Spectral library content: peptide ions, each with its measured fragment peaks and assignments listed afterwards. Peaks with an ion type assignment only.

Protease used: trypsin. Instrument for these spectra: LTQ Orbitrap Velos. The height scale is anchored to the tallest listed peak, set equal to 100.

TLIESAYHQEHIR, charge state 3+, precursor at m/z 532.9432
    (110.071, 35) [imm(H)]
    (136.075, 16) [imm(Y)]
    (175.118, 21) [y1]
    (187.144, 100) [a2]
    (215.138, 33) [b2]
    (243.133, 10) [int(IE)]
    (288.203, 5) [y2]
    (410.214, 18) [y6 2+]
    (425.260, 9) [y3]
    (491.749, 7) [y7 2+]
    (527.259, 3) [y8 2+]
    (554.301, 12) [y4]
    (570.775, 16) [y9 2+]
    (626.294, 8) [y10-H2O 2+]
    (635.296, 10) [y10 2+]
    (665.342, 4) [y5-NH3]
    (682.360, 37) [y5]
    (691.838, 5) [y11 2+]
    (692.339, 6) [y11 2+ 13C]
    (819.420, 30) [y6]
    (982.490, 12) [y7]
    (1053.527, 6) [y8]
    (1140.555, 12) [y9]
Probability correct: 0.99

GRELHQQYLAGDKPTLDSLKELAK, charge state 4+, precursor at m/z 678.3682
    (129.102, 67) [y1-H2O]
    (130.086, 9) [y1-NH3]
    (147.112, 20) [y1]
    (218.150, 14) [y2]
    (297.161, 13) [b5 2+]
    (331.232, 9) [y3]
    (361.190, 54) [b6 2+]
    (425.218, 100) [b7 2+]
    (460.278, 9) [y4]
    (506.750, 60) [b8 2+]
    (563.290, 29) [b9 2+]
    (593.314, 52) [b5]
    (607.850, 20) [y11 2+]
    (674.110, 20) [prec-NH3 4+]
    (684.829, 13) [b12 2+]
    (721.372, 20) [b6]
    (757.918, 15) [y14 2+]
    (793.436, 34) [y15 2+]
    (849.978, 17) [y16 2+]
    (903.518, 18) [y8]
    (931.517, 28) [y17 2+]
    (1016.595, 9) [y9]
    (1062.058, 12) [b19 2+]
    (1214.688, 27) [y11]
Probability correct: 0.99

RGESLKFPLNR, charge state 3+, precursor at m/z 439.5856
    (120.080, 64) [imm(F)]
    (175.118, 19) [y1]
    (250.152, 24) [y4 2+]
    (272.134, 8) [y2-NH3]
    (289.161, 7) [y2]
    (343.171, 5) [b3]
    (385.218, 4) [y3-NH3]
    (400.725, 10) [b7-H2O 2+]
    (402.241, 18) [y3]
    (409.726, 13) [b7 2+]
    (430.202, 31) [b4]
    (482.273, 10) [y4-NH3]
    (499.297, 100) [y4]
    (515.292, 45) [a5]
    (543.287, 28) [b5]
    (646.366, 30) [y5]
    (671.381, 32) [b6]
    (774.455, 5) [y6]
Probability correct: 0.99

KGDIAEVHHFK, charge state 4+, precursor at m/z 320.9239
    (102.055, 21) [imm(E)]
    (110.071, 80) [imm(H)]
    (120.081, 27) [imm(F)]
    (129.102, 79) [y1-H2O]
    (130.086, 31) [y1-NH3]
    (147.112, 33) [y1]
    (173.092, 40) [int(AE-CO)]
    (201.087, 35) [int(AE)]
    (237.134, 11) [int(VH)]
    (257.138, 13) [int(HF-CO)]
    (275.124, 45) [int(HH)]
    (283.139, 25) [b3-H2O]
    (284.123, 29) [b3-NH3]
    (284.653, 52) [y4 2+]
    (285.134, 27) [int(HF)]
    (294.180, 40) [y2]
    (301.150, 100) [b3]
    (334.187, 41) [y5 2+]
    (348.165, 28) [int(EVH-H2O)]
    (366.175, 15) [int(EVH)]
    (386.239, 45) [a4]
    (389.702, 92) [y6-H2O 2+]
    (396.223, 12) [b4-H2O]
    (398.708, 29) [y6 2+]
    (414.234, 89) [b4]
    (431.239, 57) [y3]
    (434.227, 50) [y7 2+]
    (568.298, 46) [y4]
    (667.367, 24) [y5]
Probability correct: 0.99

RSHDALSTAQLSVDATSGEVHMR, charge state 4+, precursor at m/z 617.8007
    (110.070, 21) [imm(H)]
    (175.118, 29) [y1]
    (201.123, 23) [int(LS)]
    (248.615, 49) [b4 2+]
    (284.134, 90) [b5 2+]
    (302.134, 25) [int(SVD)]
    (306.159, 24) [y2]
    (340.676, 52) [b6 2+]
    (375.187, 33) [b7-H2O 2+]
    (425.711, 76) [b8-H2O 2+]
    (443.216, 30) [y3]
    (461.231, 31) [b9-H2O 2+]
    (470.233, 22) [b9 2+]
    (496.222, 23) [b4]
    (534.262, 61) [b10 2+]
    (542.282, 25) [y4]
    (551.747, 34) [y10 2+]
    (567.260, 63) [b5]
    (644.805, 23) [y12 2+]
    (680.347, 58) [b6]
    (728.346, 75) [y6]
    (767.374, 23) [b7]
    (815.379, 100) [y7]
    (916.423, 68) [y8]
    (939.459, 48) [b9]
    (987.464, 44) [y9]
    (1067.520, 34) [b10]
    (1102.490, 76) [y10]
    (1288.602, 29) [y12]
Probability correct: 0.99